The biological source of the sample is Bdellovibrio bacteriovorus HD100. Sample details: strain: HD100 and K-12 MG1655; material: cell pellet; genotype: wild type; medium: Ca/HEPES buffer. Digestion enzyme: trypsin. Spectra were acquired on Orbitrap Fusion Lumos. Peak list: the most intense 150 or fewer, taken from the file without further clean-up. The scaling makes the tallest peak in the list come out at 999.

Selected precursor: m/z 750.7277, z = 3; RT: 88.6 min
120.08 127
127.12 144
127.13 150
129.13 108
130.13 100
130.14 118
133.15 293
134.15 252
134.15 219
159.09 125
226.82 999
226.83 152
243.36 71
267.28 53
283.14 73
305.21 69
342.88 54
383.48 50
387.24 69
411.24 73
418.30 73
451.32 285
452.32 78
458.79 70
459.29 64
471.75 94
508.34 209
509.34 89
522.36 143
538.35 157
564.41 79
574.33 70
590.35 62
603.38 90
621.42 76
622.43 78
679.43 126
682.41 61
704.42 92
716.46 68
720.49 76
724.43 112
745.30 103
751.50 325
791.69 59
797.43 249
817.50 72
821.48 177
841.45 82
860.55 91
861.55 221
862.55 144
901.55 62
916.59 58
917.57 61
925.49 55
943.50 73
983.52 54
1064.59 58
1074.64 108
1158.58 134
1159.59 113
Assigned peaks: y1 = 451.32; y2 = 538.35; y3 = 724.43; y4 = 821.48; y4 2+ = 411.24; b3 = 682.41; b4 = 797.43; b5 = 983.52; imm. W = 159.09; cleaved tag = 305.21; reporter ion = 127.12; reporter ion = 127.13; reporter ion = 129.13; reporter ion = 130.13; reporter ion = 130.14; reporter ion = 133.15; reporter ion = 134.15; reporter ion = 134.15; y1 iso1 = 452.32
Proposed sequence: (tmtpro)-TYLDWM(ox)ADLPWSK(tmtpro), 99%
PTMs: a TMTpro tag on the N-terminus, oxidation on M6 and a TMTpro tag on K13
Cleavages seen: 7 of 12
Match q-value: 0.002
Protein match: Lon protease 2 (lon2, Q6MGP8)
Location: 298-310
Measured neutral mass: 2249.161 Da
Order not fixed by the main ion series: T1-L3, M6-L9